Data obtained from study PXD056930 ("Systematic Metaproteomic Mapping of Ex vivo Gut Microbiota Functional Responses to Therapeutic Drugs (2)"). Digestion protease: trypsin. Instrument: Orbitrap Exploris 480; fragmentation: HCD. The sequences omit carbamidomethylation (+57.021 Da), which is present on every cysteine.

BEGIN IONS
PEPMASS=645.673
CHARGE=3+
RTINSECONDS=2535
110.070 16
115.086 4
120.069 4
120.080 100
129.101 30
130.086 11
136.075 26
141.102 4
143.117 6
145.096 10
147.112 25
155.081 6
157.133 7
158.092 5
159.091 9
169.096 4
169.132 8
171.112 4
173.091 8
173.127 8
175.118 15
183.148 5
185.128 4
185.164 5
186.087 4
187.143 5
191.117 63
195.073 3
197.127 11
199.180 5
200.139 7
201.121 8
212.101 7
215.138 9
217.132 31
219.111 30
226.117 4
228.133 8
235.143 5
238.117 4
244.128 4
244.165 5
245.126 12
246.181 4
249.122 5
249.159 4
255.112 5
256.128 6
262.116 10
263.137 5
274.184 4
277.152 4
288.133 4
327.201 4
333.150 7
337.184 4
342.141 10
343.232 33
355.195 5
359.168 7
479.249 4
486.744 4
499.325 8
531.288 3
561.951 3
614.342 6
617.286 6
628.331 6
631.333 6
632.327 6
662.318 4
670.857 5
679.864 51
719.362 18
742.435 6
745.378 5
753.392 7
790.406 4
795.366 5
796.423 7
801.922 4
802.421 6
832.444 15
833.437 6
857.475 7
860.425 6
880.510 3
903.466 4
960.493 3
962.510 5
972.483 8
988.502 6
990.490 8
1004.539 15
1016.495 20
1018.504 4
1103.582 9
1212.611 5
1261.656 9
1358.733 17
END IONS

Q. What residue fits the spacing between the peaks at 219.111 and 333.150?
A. Spacing 114.039 -> asparagine (N), residue mass 114.043.

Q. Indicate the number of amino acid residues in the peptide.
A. Its length is 18 residues.

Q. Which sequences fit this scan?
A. AFNPFPGTVFDKDGVPVK (confident, 99%)

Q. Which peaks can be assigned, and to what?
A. 120.080 imm(F) | 129.101 y1-H2O | 130.086 y1-NH3 | 147.112 y1 | 155.081 int PG | 169.132 int VP-CO | 173.127 int TV-CO | 191.117 a2 | 197.127 int VP | 201.121 int TV | 212.101 int NP | 217.132 int PF-CO | 219.111 b2 | 238.117 int PGT-H2O | 244.128 int DK | 245.126 int PF | 246.181 y2 | 256.128 int PGT | 262.116 int FN | 333.150 b3 | 343.232 y3 | 355.195 int PGTV | 359.168 int FNP | 499.325 y5 | 614.342 y6 | 617.286 int PGTVFD | 631.333 y12 2+ | 670.857 y13-H2O 2+ | 679.864 y13 2+ | 742.435 y7 | 753.392 y14 2+ | 801.922 y15 2+ | 802.421 y15 2+ isotope | 857.475 y8 | 1004.539 y9 | 1103.582 y10 | 1261.656 y12 | 1358.733 y13

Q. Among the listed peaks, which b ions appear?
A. b2 and b3.

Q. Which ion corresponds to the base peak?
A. The ion observed at m/z 120.080 is imm(F). It represents the immonium ion of phenylalanine.